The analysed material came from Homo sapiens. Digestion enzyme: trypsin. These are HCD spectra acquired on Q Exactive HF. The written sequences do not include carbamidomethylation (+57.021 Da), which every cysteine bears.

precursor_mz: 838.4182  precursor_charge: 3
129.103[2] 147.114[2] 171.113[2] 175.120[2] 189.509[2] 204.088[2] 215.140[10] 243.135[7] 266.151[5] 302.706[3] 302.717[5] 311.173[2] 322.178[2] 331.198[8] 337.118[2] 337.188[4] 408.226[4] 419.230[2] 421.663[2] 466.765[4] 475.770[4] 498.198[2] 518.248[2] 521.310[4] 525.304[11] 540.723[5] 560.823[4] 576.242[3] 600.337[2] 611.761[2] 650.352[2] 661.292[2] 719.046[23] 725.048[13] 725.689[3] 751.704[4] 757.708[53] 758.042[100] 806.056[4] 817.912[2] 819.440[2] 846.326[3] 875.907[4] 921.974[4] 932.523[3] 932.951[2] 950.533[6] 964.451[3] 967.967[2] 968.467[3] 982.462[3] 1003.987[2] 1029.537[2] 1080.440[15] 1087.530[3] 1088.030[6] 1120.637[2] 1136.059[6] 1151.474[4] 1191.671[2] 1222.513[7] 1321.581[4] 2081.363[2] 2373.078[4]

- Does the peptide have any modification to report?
  Yes. To report: phosphorylation on S23.

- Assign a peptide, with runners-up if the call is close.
  ELPPAAAIGATSLVAAPHSSSSS(ph)PSK (0.90)

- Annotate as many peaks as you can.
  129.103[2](y1-18) 147.114[2](y1) 171.113[2](none) 175.120[2](none) 189.509[2](none) 204.088[2](none) 215.140[10](a2) 243.135[7](b2) 266.151[5](internal-PPA) 302.706[3](none) 302.717[5](none) 311.173[2](internal-PAAA) 322.178[2](b3-18) 331.198[8](y3) 337.118[2](none) 337.188[4](internal-PPAA) 408.226[4](internal-PPAAA) 419.230[2](b4-18) 421.663[2](none) 466.765[4](none) 475.770[4](none) 498.198[2](y4) 518.248[2](none) 521.310[4](internal-PPAAAI) 525.304[11](none) 540.723[5](y10^2) 560.823[4](none) 576.242[3](y11^2) 600.337[2](none) 611.761[2](y12^2) 650.352[2](b7) 661.292[2](y13^2) 719.046[23](none) 725.048[13](none) 725.689[3](none) 751.704[4](none) 757.708[53](y24^3) 758.042[100](y24^3 iso1) 806.056[4](none) 817.912[2](none) 819.440[2](none) 846.326[3](y8) 875.907[4](y18^2) 921.974[4](none) 932.523[3](none) 932.951[2](none) 950.533[6](none) 964.451[3](none) 967.967[2](y20^2) 968.467[3](y20^2 iso1) 982.462[3](y10-98) 1003.987[2](none) 1029.537[2](none) 1080.440[15](y10) 1087.530[3](y23^2) 1088.030[6](y23^2 iso1) 1120.637[2](none) 1136.059[6](y24^2) 1151.474[4](y11) 1191.671[2](none) 1222.513[7](y12) 1321.581[4](y13) 2081.363[2](none) 2373.078[4](none)